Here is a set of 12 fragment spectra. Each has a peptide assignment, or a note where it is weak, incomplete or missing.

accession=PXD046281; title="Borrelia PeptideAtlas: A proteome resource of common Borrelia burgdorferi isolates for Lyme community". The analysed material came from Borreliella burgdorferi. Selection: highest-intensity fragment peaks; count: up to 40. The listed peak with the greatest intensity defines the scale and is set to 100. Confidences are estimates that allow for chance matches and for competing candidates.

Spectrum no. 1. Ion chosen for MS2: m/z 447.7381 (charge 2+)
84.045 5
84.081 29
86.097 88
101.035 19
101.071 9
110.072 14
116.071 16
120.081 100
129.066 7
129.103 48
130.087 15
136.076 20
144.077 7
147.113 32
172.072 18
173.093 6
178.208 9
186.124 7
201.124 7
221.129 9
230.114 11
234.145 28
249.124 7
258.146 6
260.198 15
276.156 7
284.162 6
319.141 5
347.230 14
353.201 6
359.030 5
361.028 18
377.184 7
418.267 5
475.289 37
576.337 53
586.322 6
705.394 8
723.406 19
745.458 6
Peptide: (+42.01)-GAFTGAISK selected as M+1, 0.90
Modifications: acetylation on the N-terminus
Calculated mass: 892.4654 Da
Backbone bonds with an ion: 7 of 8
Peak identities: imm K-NH3 = 84.081, imm L/I = 86.097, internal GA-CO = 101.071, imm F = 120.081, internal GA = 129.066, y1-H2O = 129.103, y1-NH3 = 130.087, y1 = 147.113, y4-NH3^2 = 201.124, internal FT-CO = 221.129, internal TGA = 230.114, y2 = 234.145, internal FT = 249.124, y3 = 347.230, y7-H2O^2 = 353.201, internal AFTG = 377.184, y4 = 418.267, y5 = 475.289, y6 = 576.337, y7-H2O = 705.394, y7 = 723.406

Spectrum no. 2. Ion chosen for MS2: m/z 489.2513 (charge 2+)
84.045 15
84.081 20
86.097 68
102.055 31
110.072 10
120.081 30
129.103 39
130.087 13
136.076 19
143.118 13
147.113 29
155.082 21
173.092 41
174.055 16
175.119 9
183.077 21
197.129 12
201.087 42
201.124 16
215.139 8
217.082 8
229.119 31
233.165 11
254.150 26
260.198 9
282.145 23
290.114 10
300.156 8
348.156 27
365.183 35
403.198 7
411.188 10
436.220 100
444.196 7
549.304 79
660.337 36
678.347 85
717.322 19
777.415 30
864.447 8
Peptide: unknown

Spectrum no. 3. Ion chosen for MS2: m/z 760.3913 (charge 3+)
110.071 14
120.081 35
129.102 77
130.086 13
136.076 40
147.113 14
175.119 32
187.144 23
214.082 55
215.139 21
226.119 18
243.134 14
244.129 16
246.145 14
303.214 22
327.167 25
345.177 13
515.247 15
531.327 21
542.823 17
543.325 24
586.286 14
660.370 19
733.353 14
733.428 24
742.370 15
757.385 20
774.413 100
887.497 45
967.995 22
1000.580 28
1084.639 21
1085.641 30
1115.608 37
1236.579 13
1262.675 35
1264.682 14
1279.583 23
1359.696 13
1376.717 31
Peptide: (+42.01)-STIESVDKNFDLINEVEKR selected as M+1, 0.98
Modifications: acetylation on the N-terminus
Calculated mass: 2277.1489 Da
Backbone bonds with an ion: 11 of 18
Peak identities: imm F = 120.081, y1 = 175.119, internal TI-CO = 187.144, internal TI = 215.139, internal IE = 243.134, internal DK = 244.129, y2 = 303.214, y4 = 531.327, y5 = 660.370, y6-NH3 = 757.385, y6 = 774.413, y7 = 887.497, y16^2 = 967.995, y8 = 1000.580, y9 = 1115.608, y10 = 1262.675, y11-NH3 = 1359.696, y11 = 1376.717

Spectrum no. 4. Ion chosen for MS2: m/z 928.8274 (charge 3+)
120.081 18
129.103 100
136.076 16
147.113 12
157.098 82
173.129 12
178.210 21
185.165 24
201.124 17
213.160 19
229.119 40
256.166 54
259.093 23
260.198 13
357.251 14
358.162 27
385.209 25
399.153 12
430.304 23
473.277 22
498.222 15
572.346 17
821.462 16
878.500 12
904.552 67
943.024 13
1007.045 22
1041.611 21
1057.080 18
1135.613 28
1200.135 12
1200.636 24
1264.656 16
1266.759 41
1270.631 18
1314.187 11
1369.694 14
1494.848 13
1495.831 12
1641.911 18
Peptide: (+42.01)-IVEEGTVEEIFNNPKHPYTIGLLK selected as M+2, 0.99
Modifications: acetylation on the N-terminus
Calculated mass: 2781.4589 Da
Backbone bonds with an ion: 13 of 23
Peak identities: imm F = 120.081, y1-H2O = 129.103, imm Y = 136.076, y1 = 147.113, y2 = 260.198, internal VEE = 358.162, y4 = 430.304, y14^2 = 821.462, y8 = 904.552, y17^2 = 1007.045, y9 = 1041.611, y20^2 = 1135.613, y21^2 = 1200.135, y21^2+i = 1200.636, y22^2 = 1264.656, y11 = 1266.759, b11-H2O = 1270.631, y23^2 = 1314.187, y13 = 1494.848, y13+i = 1495.831, y14 = 1641.911

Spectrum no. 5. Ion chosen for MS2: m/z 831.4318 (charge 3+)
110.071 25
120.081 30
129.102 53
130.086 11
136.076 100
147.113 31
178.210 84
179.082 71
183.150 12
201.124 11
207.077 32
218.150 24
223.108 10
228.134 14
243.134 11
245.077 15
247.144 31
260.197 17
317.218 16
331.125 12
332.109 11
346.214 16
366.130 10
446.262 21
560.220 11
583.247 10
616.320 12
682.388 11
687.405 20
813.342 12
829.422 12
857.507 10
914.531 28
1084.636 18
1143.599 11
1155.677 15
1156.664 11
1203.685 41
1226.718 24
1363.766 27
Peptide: (+42.01)-YSDEIDIIHHAAGLGGIGAIEVAK selected as M+1, 0.99
Modifications: acetylation on the N-terminus
Calculated mass: 2490.2755 Da
Backbone bonds with an ion: 12 of 23
Peak identities: imm H = 110.071, y1-H2O = 129.102, y1-NH3 = 130.086, imm Y = 136.076, y1 = 147.113, y2-NH3 = 201.124, y2 = 218.150, internal GLG = 228.134, internal EI = 243.134, internal DE = 245.077, y3 = 317.218, internal SDE = 332.109, y4 = 446.262, y15^2 = 682.388, y7 = 687.405, y9 = 857.507, y10 = 914.531, y12 = 1084.636, y23^2 = 1143.599, y13 = 1155.677, y13+i = 1156.664, y14 = 1226.718, y15 = 1363.766

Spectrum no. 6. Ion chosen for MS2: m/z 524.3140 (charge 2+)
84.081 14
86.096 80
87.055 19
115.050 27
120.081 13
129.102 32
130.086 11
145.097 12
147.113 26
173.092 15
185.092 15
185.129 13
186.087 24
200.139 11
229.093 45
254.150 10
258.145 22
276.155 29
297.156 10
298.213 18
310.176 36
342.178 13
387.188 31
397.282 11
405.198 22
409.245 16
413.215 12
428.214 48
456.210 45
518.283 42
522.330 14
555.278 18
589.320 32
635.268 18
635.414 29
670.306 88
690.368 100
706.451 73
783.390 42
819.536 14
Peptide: (+42.01)-AN(+0.98)IALLVYK, 0.90
Modifications: acetylation on the N-terminus and deamidation on N2
Calculated mass: 1046.6012 Da
Backbone bonds with an ion: 7 of 8
Peak identities: imm K-NH3 = 84.081, imm L/I = 86.096, y1-H2O = 129.102, y1-NH3 = 130.086, y1 = 147.113, internal IAL = 298.213, y2 = 310.176, internal ALLV = 397.282, y3 = 409.245, y4 = 522.330, y5 = 635.414, y6 = 706.451, y7 = 819.536

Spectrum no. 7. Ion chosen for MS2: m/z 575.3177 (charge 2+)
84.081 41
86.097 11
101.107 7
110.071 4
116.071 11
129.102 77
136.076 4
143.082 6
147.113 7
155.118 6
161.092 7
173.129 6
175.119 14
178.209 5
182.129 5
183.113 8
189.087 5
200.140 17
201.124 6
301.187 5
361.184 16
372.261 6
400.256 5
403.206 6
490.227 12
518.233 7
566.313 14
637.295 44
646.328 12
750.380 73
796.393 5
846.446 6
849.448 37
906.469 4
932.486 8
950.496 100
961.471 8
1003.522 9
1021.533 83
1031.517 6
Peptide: not identified

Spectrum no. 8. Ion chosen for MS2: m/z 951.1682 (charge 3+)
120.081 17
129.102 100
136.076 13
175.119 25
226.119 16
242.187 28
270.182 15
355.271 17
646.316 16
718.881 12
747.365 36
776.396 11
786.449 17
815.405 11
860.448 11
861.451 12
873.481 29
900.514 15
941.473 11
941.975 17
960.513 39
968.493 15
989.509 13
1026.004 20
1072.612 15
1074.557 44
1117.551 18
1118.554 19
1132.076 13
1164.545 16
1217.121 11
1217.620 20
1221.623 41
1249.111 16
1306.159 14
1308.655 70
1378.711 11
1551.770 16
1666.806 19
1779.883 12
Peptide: IKISM(+15.99)LVDGVLDDKSFNSSANEALLR, 0.99
Modifications: oxidation on M5
Calculated mass: 2850.4797 Da
Backbone bonds with an ion: 16 of 25
Peak identities: imm F = 120.081, y1 = 175.119, b2 = 242.187, internal GVL = 270.182, b3 = 355.271, y12-NH3^2 = 646.316, y13^2 = 718.881, y14^2 = 776.396, y7 = 786.449, y8 = 873.481, y9 = 960.513, y18^2 = 968.493, y19^2 = 1026.004, b10 = 1072.612, y10 = 1074.557, b21-NH3^2 = 1117.551, y21^2 = 1132.076, y23-CH4SO^2 = 1217.121, y23-CH4SO^2+i = 1217.620, y11 = 1221.623, y23^2 = 1249.111, y12 = 1308.655, y14 = 1551.770, y15 = 1666.806, y16 = 1779.883

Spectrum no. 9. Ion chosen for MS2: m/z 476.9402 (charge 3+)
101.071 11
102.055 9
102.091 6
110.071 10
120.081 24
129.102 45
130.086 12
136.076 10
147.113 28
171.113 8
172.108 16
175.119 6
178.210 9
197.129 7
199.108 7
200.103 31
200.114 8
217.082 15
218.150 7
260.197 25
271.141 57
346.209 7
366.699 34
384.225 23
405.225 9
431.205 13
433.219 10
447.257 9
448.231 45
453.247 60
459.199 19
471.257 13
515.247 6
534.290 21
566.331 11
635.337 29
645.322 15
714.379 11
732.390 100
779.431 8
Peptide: unassigned

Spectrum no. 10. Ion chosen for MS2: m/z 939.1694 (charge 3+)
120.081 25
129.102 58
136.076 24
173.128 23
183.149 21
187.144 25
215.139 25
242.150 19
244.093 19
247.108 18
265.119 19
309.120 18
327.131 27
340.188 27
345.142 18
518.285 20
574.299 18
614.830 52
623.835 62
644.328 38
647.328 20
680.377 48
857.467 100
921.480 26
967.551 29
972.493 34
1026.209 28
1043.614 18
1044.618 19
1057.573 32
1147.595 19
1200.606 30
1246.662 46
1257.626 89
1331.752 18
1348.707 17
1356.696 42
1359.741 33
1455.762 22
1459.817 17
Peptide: unassigned

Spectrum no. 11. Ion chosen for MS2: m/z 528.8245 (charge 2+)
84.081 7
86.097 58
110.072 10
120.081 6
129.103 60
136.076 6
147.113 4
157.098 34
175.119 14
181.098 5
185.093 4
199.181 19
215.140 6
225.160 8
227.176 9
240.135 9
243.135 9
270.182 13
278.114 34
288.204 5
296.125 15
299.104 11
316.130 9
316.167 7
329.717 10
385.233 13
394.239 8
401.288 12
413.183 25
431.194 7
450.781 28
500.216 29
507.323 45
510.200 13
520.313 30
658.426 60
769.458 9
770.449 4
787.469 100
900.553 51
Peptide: (+42.01)-IIEKEIIR selected as M+1, 0.90
Modifications: acetylation on the N-terminus
Calculated mass: 1054.6386 Da
Backbone bonds with an ion: 6 of 7
Peak identities: imm K-NH3 = 84.081, imm L/I = 86.097, y1 = 175.119, internal II-CO = 199.181, internal IE-CO = 215.140, internal II = 227.176, internal IE = 243.135, y2 = 288.204, y5^2 = 329.717, y6-H2O^2 = 385.233, y6^2 = 394.239, y3 = 401.288, y7^2 = 450.781, y5 = 658.426, y6-H2O = 769.458, y6-NH3 = 770.449, y6 = 787.469, y7 = 900.553

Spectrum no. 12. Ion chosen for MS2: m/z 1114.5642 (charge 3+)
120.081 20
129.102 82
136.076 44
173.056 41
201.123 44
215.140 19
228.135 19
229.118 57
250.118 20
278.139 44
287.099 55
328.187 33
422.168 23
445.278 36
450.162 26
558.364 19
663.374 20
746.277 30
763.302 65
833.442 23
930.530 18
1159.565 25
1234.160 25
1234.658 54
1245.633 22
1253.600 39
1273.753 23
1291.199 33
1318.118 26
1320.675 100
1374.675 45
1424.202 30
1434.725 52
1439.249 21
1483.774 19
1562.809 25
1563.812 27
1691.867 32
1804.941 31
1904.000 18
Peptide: none found